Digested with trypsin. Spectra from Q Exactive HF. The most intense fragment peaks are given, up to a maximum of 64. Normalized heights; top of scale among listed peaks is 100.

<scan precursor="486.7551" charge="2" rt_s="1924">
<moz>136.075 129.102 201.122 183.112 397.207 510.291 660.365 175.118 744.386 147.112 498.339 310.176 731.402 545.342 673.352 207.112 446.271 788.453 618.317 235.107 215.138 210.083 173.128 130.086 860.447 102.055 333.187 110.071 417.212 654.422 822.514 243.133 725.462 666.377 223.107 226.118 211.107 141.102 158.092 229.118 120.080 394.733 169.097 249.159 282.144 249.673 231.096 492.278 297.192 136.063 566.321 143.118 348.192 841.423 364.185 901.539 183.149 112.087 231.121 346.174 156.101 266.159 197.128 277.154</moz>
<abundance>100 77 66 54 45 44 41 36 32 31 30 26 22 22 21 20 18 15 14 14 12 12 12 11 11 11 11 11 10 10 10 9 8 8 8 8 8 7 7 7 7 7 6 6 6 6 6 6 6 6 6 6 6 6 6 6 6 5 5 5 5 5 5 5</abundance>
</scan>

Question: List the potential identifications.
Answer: EVAYLSYK (confidence 0.99)

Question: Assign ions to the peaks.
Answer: 147.112 y1+; 310.176 y2+; 397.207 y3+; 510.291 y4+; 673.352 y5+; 744.386 y6+; 229.118 b2+; 129.102 y1-H2O+; 130.086 y1-NH3+; 492.278 y4-H2O+; 364.185 y6-NH3++; 211.107 b2-H2O+; 282.144 b3-H2O+; 102.055 a1+; 201.122 a2+; 348.192 internal AYL; 136.075 Y immonium

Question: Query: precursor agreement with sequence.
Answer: We calculate m/z 486.7555, so the error is -0.8 ppm.

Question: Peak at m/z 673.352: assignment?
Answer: What appears at m/z 673.352 is y5+, namely the last 5 residues (YLSYK), charge 1+.